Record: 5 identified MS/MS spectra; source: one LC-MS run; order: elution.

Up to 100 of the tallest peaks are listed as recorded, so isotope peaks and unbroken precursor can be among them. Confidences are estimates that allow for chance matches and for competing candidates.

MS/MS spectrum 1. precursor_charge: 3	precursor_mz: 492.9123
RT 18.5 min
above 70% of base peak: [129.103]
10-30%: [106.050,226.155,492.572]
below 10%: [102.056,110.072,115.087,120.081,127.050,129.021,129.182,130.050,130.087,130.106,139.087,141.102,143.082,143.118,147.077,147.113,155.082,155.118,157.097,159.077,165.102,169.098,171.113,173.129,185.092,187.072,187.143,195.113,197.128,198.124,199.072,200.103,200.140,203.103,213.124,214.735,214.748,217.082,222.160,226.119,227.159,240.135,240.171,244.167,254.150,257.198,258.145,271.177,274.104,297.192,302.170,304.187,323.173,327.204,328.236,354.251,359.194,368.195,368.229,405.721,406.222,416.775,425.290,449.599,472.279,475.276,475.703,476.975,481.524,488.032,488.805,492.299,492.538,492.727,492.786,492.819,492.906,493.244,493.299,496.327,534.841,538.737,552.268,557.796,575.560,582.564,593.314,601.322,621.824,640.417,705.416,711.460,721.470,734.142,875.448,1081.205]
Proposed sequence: KETIEQEKQAGES
Estimated confidence: probable
Interpreted peaks: y1 (106.050), E immonium (102.056), y2-H2O (217.082), b2-H2O (240.135), b2 (258.145), b4 (472.279), y3-H2O (274.104), b9(2+) (557.796), b5 (601.322), b11(2+) (621.824), b10(2+) (593.314), b3 (359.194)

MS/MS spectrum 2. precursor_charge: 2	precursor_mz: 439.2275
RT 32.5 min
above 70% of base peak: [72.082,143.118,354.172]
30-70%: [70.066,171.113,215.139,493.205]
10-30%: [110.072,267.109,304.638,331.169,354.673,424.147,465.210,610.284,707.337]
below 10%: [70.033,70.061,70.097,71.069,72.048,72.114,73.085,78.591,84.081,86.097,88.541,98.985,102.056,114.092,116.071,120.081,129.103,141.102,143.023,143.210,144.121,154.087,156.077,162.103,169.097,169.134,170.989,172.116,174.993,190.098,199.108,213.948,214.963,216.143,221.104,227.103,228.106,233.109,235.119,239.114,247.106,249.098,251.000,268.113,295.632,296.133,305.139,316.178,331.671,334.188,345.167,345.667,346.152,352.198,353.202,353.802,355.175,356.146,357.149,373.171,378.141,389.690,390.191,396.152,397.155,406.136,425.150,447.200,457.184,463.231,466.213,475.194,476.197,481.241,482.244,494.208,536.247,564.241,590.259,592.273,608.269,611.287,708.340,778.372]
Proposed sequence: VAPEEHPV
Estimated confidence: secure
Interpreted peaks: y6(2+) (354.172), V immonium (72.082), a2 (143.118), P immonium (70.066), y2 (215.139), b2 (171.113), internal-PEEH (493.205), y6(2+) isotope (354.673), y6 (707.337), internal-EH (267.109), H immonium (110.072), y5 (610.284), internal-PEE (356.146), internal-PE-CO (199.108), internal-EEH (396.152), internal-PE (227.103), y3 (352.198), y4 (481.241), internal-PEEH isotope (494.208), y6 isotope (708.340), y2 isotope (216.143), y6-H2O(2+) (345.167), a2 isotope (144.121), internal-EH-H2O (249.098), y3-H2O (334.188), y6(2+) 2nd isotope (355.175), internal-EEH-H2O (378.141), y7(2+) (389.690), internal-EH-CO (239.114), y5-H2O (592.273), b2 isotope (172.116), y5 isotope (611.287), V immonium isotope (73.085), internal-AP-CO (141.102), P immonium isotope (71.069), internal-HP (235.119), internal-AP (169.097), y7 (778.372), y4-H2O (463.231), internal-PEE isotope (357.149), internal-EH isotope (268.113), internal-PEEHP (590.259), y4 isotope (482.244), y7(2+) isotope (390.191), internal-EEH isotope (397.155), y6-H2O(2+) isotope (345.667), y3 isotope (353.202), E immonium (102.056), internal-PE isotope (228.106)

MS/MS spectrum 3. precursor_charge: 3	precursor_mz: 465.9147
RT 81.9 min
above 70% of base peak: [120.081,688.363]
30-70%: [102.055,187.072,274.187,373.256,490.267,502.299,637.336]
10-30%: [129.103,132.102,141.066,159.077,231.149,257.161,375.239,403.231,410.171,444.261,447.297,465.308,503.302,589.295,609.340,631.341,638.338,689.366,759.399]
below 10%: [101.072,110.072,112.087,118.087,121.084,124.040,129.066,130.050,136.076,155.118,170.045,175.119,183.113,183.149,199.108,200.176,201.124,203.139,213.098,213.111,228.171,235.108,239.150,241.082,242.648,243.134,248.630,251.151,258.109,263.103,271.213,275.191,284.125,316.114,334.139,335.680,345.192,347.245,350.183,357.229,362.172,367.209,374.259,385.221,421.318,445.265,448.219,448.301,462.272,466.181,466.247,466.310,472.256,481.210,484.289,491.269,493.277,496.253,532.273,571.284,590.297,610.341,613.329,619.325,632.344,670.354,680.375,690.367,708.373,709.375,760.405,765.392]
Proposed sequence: KVFDFAGEEVRV
Estimated confidence: secure
Interpreted peaks: F immonium (120.081), y6 (688.363), y4 (502.299), y3 (373.256), b5 (637.336), b4 (490.267), y2 (274.187), E immonium (102.055), internal-GE (187.072), internal-GE-CO (159.077), y6 isotope (689.366), y5 (631.341), y4 isotope (503.302), b5 isotope (638.338), a5 (609.340), b3 (375.239), y7 (759.399), y2-NH3 (257.161), internal-FDF (410.171), y4-H2O (484.289), y6-H2O (670.354), b4 isotope (491.269), internal-FD (263.103), b4-H2O (472.256), internal-GEE (316.114), y3 isotope (374.259), b6 (708.373), y1 (118.087), F immonium isotope (121.084), b7 (765.392), a2 (200.176), a3 (347.245), y5-H2O (613.329), b5-H2O (619.325), y5 isotope (632.344), internal-EVR (385.221), b3-H2O (357.229), internal-FDFA (481.210), internal-FD-CO (235.108), internal-AG (129.066), a5 isotope (610.341), y6 2nd isotope (690.367), internal-DFA (334.139), b2 (228.171), a6 (680.375), internal-VFD (362.172), y6-H2O(2+) (335.680), internal-AGE (258.109), a4 (462.272), R-NH3 immonium (112.087), internal-EVR-H2O (367.209), y2 isotope (275.191), y7 isotope (760.405), y4-H2O(2+) (242.648), b6 isotope (709.375), internal-AG-CO (101.072)

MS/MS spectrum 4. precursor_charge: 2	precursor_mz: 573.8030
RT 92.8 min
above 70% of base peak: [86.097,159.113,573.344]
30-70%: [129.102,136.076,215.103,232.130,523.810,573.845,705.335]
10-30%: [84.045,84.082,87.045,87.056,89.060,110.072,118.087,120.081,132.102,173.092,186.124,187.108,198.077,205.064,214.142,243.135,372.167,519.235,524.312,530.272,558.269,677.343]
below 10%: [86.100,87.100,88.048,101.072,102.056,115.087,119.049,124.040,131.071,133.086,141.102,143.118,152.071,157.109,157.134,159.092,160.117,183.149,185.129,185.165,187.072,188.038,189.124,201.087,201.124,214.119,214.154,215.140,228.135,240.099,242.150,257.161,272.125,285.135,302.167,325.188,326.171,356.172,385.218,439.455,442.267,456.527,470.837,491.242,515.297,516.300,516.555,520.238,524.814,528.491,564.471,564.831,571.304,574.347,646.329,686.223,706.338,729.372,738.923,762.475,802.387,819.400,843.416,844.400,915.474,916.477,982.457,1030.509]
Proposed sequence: SVYAHFPINV
Estimated confidence: probable
Interpreted peaks: a2 (159.113), L/I immonium (86.097), Y immonium (136.076), b6 (705.335), y2-NH3 (215.103), y2 (232.130), b2 (187.108), H immonium (110.072), y1 (118.087), internal-YAHF (519.235), N immonium (87.056), F immonium (120.081), b5 (558.269), internal-YAH (372.167), a5 (530.272), a6 (677.343), y4 (442.267), internal-HF (285.135), b7 (802.387), internal-PIN (325.188), internal-AHF (356.172), b8 (915.474), y2-H2O (214.119), b6 isotope (706.338), internal-IN (228.135), a2 isotope (160.117), b8 isotope (916.477), internal-YAHF isotope (520.238)

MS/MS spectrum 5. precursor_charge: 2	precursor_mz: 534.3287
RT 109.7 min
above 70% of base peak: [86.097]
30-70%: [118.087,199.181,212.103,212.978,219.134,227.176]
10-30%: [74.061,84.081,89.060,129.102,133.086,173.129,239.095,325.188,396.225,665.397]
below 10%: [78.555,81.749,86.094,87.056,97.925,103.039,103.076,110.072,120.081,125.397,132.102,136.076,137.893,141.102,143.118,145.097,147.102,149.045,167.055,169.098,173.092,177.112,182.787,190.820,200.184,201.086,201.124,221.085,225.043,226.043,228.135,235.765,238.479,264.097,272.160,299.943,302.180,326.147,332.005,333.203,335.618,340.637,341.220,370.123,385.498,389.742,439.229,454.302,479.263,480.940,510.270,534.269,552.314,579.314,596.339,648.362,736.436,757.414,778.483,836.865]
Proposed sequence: LLINPNIATV
Estimated confidence: probable
Interpreted peaks: L/I immonium (86.097), y2 (219.134), a2 (199.181), b2 (227.176), y1 (118.087), T immonium (74.061), b6 (665.397), internal-INP (325.188), internal-PNIA (396.225), internal-INPN (439.229), y6-H2O (596.339), y2-H2O (201.124), b7 (778.483), b4 (454.302), y3-H2O (272.160), internal-NPN (326.147), internal-LIN (341.220), a2 isotope (200.184), N immonium (87.056)

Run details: The sample derives from Homo sapiens. Experimental condition: strain: HAP1; material: cultured cells; extract: HLA class I immunopeptides (W6/32 immunoprecipitation). Keep in mind that nobody digested this sample with a protease before measuring it. The mass spectrometer used was Q Exactive HF, with HCD as the fragmentation method.